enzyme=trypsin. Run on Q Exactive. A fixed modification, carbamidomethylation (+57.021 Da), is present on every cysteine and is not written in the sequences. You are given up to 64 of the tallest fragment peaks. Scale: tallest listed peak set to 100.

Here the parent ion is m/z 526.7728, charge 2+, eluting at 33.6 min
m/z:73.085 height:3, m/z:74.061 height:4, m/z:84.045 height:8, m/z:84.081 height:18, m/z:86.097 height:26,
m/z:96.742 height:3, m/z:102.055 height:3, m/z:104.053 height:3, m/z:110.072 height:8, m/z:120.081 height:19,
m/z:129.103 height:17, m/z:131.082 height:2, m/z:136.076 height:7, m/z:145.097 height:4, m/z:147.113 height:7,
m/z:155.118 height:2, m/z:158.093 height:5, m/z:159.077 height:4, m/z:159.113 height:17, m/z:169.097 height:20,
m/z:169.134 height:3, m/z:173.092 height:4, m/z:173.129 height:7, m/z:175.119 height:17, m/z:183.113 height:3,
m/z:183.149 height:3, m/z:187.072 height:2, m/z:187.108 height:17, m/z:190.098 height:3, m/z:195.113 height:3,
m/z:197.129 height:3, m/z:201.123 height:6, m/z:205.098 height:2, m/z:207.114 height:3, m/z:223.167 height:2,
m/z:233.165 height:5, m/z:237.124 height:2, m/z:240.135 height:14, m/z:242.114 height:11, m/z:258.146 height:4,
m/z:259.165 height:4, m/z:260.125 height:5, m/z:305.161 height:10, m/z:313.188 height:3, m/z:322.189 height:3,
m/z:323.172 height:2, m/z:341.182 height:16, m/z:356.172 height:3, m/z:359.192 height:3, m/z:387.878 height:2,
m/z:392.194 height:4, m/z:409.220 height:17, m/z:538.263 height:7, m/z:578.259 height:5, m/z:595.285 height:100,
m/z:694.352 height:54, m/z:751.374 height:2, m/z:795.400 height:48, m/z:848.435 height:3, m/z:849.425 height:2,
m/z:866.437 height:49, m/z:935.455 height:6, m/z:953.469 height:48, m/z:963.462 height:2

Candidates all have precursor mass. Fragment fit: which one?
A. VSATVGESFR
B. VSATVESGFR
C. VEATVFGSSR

A, sequence VSATVGESFR. Totals of matched b and y ions: 12 for A, 10 for B and 2 for C.

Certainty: 0.99
Assigned peaks: 595.285 y5; 694.352 y6; 866.437 y8; 953.469 y9; 795.400 y7; 169.097 b2-H2O; 120.081 F immonium; 175.119 y1; 409.220 y3; 159.113 a2; 187.108 b2; 341.182 b4-H2O; 240.135 b3-H2O; 242.114 internal SAT-H2O; 305.161 y2-NH3; 84.045 E-H2O immonium; 538.263 y4; 173.129 internal TV-CO; 935.455 y9-H2O; 201.123 internal TV; 260.125 internal SAT; 578.259 y5-NH3; 158.093 y1-NH3; 159.077 internal SA; 173.092 internal AT; 145.097 internal AT-CO; 258.146 b3; 74.061 T immonium; 392.194 y3-NH3; 102.055 E immonium; 848.435 y8-H2O; 359.192 b4; 183.113 internal TV-H2O; 322.189 y2; 131.082 internal SA-CO; 187.072 internal GE